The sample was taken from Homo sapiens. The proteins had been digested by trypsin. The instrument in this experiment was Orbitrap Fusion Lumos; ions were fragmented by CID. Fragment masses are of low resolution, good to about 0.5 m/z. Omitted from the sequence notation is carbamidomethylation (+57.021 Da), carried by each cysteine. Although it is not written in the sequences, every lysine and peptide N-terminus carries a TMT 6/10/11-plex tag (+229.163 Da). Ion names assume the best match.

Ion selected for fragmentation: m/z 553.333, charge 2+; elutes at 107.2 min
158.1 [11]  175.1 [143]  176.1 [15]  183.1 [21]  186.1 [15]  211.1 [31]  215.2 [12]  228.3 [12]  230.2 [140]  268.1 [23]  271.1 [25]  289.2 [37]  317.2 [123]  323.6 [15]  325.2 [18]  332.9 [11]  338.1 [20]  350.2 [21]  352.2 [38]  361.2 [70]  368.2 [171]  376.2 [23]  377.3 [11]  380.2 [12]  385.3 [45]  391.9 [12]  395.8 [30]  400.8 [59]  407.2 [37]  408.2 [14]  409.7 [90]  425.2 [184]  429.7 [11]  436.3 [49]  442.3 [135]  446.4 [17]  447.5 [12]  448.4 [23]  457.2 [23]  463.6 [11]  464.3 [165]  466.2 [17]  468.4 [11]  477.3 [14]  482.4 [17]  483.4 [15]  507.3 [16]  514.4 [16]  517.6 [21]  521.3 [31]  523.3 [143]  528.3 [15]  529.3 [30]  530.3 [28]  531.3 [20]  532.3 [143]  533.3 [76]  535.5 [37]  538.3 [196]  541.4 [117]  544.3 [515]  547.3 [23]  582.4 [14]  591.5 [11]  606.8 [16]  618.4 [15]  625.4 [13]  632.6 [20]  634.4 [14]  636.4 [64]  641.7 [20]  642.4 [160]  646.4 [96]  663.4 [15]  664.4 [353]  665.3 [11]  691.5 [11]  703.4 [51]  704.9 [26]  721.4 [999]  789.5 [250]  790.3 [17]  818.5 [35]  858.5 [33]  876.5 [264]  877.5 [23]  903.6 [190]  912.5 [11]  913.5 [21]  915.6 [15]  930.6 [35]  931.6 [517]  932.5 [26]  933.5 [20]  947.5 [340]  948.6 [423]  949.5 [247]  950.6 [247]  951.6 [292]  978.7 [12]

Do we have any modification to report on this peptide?
No.

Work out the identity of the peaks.
y1 +R 175.1, y3 +PL 385.3, y4 +G 442.3, y6 +SL 642.4, y7 +F 789.5, b1 +S 317.2, b2 +F 464.3, b4 +SL 664.4, b5 +G 721.4, b6 +P 818.5, b7 +L 931.6, y2-NH3 271.1, y3-NH3 368.2, y4-NH3 425.2, y5-NH3 538.3, b4-H2O 646.4, b5-H2O 703.4, b7-H2O 913.5, a1 289.2, a2 436.3, a3 523.3, a4 636.4, a7 903.6, precursor-H2O^2 544.3, b4 isotope 665.3, y7 isotope 790.3, b7 isotope 932.5

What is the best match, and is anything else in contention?
SFSLGPLR
Certainty: very high, 99%